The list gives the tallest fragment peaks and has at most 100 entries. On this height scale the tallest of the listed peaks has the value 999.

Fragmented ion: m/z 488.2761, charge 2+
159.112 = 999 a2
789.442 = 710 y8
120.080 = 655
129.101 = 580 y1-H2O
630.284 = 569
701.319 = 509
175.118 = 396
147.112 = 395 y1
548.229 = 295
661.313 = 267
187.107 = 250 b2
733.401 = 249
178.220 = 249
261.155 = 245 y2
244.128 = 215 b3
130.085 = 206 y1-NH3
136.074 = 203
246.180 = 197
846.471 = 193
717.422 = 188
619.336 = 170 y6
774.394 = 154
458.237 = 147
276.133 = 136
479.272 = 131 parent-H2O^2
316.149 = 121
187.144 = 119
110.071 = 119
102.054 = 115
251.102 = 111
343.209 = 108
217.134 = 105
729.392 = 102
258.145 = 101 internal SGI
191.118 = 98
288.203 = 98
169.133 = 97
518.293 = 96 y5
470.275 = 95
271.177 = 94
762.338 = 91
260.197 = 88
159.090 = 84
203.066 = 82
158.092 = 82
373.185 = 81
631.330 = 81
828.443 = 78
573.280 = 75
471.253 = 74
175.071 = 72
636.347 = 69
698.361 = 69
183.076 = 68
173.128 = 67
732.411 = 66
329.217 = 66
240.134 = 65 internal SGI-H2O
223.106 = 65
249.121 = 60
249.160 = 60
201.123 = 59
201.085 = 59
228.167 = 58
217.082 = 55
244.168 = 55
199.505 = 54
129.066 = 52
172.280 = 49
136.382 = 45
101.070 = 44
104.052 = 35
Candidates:
1) SVGLTSGINK 0.99
Modified residues: none; Calculated mass: 974.5397 Da; Error: -2.1 ppm; Explained intensity: 35%; Backbone bonds with an ion: 6 of 9; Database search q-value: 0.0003; Protein: Peroxisomal membrane protein 11A (PEX11A, O75192); Residues: 107-116; Organism: Homo sapiens; Precursor neutral mass: 974.538 Da; Order not fixed by the main ion series: S1-V2, S6-I8

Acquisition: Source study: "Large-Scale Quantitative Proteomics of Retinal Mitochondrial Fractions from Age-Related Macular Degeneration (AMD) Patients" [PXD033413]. The origin of the sample is Homo sapiens. Recorded for this sample: material: retinal pigment epithelium, organelle-enriched fraction; clinical group: early AMD (Minnesota Grading System stage 2). The protease used was trypsin. Tandem mass spectra were obtained on Orbitrap Fusion Lumos.